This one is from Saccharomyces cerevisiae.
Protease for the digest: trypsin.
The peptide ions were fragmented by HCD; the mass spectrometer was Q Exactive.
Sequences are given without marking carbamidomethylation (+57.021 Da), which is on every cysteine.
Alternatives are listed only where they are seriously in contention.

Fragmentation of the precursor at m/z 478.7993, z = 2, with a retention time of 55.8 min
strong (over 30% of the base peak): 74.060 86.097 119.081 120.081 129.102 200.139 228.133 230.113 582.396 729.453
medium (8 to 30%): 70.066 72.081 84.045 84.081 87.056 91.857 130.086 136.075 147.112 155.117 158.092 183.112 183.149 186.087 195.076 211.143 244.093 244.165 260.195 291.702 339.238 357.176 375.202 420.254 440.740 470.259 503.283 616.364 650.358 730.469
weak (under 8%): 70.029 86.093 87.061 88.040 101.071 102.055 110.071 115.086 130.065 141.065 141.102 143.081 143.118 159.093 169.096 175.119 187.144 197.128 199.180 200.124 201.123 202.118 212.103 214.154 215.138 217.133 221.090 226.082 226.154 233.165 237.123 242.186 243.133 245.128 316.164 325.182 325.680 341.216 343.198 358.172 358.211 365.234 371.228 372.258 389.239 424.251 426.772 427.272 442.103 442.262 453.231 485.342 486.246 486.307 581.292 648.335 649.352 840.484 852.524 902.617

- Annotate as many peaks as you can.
  147.112 = y1 | 244.165 = y2 | 372.258 = y3 | 485.342 = y4 | 582.396 = y5 | 291.702 = y5 2+ | 365.234 = y6 2+ | 228.133 = b2 | 375.202 = b3 | 129.102 = y1-H2O | 130.086 = y1-NH3 | 226.154 = y2-H2O | 358.172 = b3-NH3 | 87.056 = a1 | 200.139 = a2 | 183.149 = internal PL-CO | 211.143 = internal PL | 217.133 = internal FP-CO | 242.186 = internal LK | 245.128 = internal FP | 339.238 = internal PLK | 358.211 = internal LFP | 486.307 = internal FPLK | 70.066 = immonium P | 84.081 = immonium K-NH3 | 86.097 = immonium L/I | 120.081 = immonium F

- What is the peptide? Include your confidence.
  NLFPLKPK (prob. 99%)

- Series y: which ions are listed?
  y1, y2, y3, y4, y5 and y6.

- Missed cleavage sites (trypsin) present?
  None.